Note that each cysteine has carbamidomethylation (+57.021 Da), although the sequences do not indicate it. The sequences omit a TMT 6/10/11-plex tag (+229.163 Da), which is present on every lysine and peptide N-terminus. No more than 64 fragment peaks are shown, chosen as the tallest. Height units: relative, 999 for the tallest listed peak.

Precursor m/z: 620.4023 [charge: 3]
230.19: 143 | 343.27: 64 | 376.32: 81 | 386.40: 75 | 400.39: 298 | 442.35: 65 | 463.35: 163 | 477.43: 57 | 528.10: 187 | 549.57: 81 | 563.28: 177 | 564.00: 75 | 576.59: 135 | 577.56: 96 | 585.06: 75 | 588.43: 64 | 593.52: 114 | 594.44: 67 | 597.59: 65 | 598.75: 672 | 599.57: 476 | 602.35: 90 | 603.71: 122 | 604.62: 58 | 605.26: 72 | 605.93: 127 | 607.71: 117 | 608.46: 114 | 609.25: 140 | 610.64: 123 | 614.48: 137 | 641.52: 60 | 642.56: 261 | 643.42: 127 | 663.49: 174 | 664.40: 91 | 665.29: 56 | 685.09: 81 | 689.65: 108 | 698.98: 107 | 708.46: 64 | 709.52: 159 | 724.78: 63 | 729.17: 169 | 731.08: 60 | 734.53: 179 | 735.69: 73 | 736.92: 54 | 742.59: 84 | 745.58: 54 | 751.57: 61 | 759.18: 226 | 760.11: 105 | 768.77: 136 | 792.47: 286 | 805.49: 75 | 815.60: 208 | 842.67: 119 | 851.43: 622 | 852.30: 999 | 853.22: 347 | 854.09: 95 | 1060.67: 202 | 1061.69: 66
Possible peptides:
1) LVKPGTAASLSK, 0.99
PTMs: only the fixed ones
Explained intensity: 38%
Backbone bonds with an ion: 10 of 11
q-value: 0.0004
Species: Homo sapiens
Precursor neutral mass: 1858.185 Da
Order not fixed by the main ion series: P4-G5
Fragment annotation: 376.32 (y1) | 463.35 (y2) | 576.59 (y3) | 663.49 (y4) | 734.53 (y5) | 805.49 (y6) | 1060.67 (y9) | 709.52 (y10^2+) | 759.18 (y11^2+) | 343.27 (b1) | 442.35 (b2) | 400.39 (b3^2+) | 477.43 (b5^2+) | 528.10 (b6^2+) | 563.28 (b7^2+) | 598.75 (b8^2+) | 642.56 (b9^2+) | 698.98 (b10^2+) | 742.59 (b11^2+) | 614.48 (precursor-H2O^3+) | 664.40 (y4 M+1) | 735.69 (y5 M+1) | 1061.69 (y9 M+1)

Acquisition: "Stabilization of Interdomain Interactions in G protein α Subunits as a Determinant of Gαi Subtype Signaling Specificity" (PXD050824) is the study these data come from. Taxon: Homo sapiens. On-bead tryptic digestion of proximity-labeled proteins, TMT 11-plex labeling, high-pH reversed-phase fractionation into eight fractions; nanoLC C18 50 cm, Orbitrap Fusion with multinotch SPS-MS3 quantitation. Proteolysis was carried out with trypsin. Spectra were recorded on Orbitrap Fusion using CID fragmentation. Low-resolution MS/MS; allow 0.5 m/z on fragment masses.